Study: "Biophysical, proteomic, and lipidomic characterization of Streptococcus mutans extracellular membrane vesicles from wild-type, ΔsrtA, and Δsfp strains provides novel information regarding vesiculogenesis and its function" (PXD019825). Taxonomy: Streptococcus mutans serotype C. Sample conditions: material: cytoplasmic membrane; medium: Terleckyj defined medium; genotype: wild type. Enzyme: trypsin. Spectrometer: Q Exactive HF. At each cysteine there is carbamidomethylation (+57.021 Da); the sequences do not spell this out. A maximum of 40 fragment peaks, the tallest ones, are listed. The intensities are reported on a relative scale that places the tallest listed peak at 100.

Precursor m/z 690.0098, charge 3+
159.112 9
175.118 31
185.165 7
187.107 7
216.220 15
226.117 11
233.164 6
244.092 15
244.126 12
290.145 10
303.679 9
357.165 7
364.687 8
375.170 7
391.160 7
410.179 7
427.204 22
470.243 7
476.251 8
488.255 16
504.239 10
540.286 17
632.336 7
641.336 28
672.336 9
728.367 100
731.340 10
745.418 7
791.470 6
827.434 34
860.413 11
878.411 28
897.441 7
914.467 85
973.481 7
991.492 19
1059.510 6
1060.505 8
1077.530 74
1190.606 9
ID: MDKIGADFLYSVSTLHDR, very high
Modifications: none | Share of listed intensity explained: 84% | From protein: Elongation factor G (fusA, Q8DVV4) | Location: 137-154 | Organism: Streptococcus mutans | Residues whose order the peaks leave open: M1-K3, G5-D7
Identified fragments: y6 (728.367) | y8 (914.467) | y9 (1077.530) | y7 (827.434) | y1 (175.118) | y5 (641.336) | b8 (878.411) | y3 (427.204) | b9 (991.492) | y4 (540.286) | b4 (488.255) | GAD internal (244.092) | DK internal (244.126) | y2 (290.145) | b7 (731.340) | y10 (1190.606) | SV-28 internal (159.112) | y9-17 (1060.505) | y6^2 (364.687) | SV internal (187.107) | b3 (375.170) | y8-17 (897.441) | y3-17 (410.179) | b9-18 (973.481) | GADF internal (391.160) | b4-18 (470.243) | y9-18 (1059.510)